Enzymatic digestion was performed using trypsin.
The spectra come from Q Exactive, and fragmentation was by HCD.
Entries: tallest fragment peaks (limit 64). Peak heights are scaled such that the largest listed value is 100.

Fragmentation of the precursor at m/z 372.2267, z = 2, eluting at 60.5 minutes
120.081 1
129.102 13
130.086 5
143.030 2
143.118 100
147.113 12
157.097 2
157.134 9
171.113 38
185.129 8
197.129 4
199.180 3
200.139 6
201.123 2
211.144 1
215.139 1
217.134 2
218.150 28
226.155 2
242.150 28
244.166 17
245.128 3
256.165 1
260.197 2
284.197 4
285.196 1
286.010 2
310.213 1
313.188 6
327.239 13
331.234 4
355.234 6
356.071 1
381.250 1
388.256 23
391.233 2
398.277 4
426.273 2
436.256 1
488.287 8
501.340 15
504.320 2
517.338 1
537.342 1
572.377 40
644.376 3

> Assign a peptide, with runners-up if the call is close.
* VGVPFPK, 99%

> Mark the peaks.
F immonium 120.081, a2+ 129.102, y1-NH3+ 130.086, y1+ 147.113, b2+ 157.097, y2-H2O+ 226.155, y2+ 244.166, b3+ 256.165, y3+ 391.233, y4+ 488.287, y6+ 644.376

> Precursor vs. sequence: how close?
The calculated m/z comes out at 372.2262, for an error of +1.5 ppm.

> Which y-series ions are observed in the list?
y1, y2, y3, y4 and y6.

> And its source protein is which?
MOB kinase activator 3B (MOB3B, Q86TA1, Homo sapiens), residues 139 to 145; the same sequence is also encoded elsewhere (other genes: 3).

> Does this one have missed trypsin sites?
No missed sites.